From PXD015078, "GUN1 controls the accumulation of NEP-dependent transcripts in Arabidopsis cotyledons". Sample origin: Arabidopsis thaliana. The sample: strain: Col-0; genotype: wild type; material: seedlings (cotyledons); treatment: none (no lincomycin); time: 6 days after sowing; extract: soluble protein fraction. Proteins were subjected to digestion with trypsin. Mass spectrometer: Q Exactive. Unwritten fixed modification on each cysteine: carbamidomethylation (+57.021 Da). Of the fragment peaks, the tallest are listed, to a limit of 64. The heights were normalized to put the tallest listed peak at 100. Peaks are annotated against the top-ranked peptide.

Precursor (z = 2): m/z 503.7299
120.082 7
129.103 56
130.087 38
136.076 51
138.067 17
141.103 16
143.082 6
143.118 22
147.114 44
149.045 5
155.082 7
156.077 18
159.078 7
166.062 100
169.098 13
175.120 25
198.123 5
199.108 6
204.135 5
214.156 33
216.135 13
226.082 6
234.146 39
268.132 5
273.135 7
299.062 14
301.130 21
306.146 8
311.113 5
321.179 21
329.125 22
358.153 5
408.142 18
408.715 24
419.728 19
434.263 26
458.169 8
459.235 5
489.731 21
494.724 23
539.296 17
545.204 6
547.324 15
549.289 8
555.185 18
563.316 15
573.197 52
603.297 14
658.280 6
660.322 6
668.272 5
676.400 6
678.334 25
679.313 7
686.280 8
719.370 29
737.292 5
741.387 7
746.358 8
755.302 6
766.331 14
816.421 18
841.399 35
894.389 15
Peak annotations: 166.062: b1; 129.103: y1-H2O; 573.197: b4; 136.076: immonium Y; 147.114: y1; 234.146: y2; 130.087: y1-NH3; 841.399: y7; 434.263: y4; 678.334: y6; 494.724: precursor-H2O²⁺; 329.125: b2; 321.179: y3; 301.130: a2; 408.142: YED internal; 555.185: b4-H2O; 138.067: a1; 216.135: y2-H2O; 686.280: b5; 549.289: y5; 458.169: b3; 755.302: b6-H2O; 660.322: y6-H2O; 545.204: a4; 311.113: b2-H2O; 668.272: b5-H2O
Best match: (fo)-HYEDLSSK [high, 90%]
Modifications: formylation on the N-terminus | Molecular formula: C43H63N11O17 | Calculated mass: 1005.4403 Da | Error: +4.9 ppm | Explained intensity: 59% | Protein match: Nucleoside diphosphate kinase 1 (NDK1, P39207)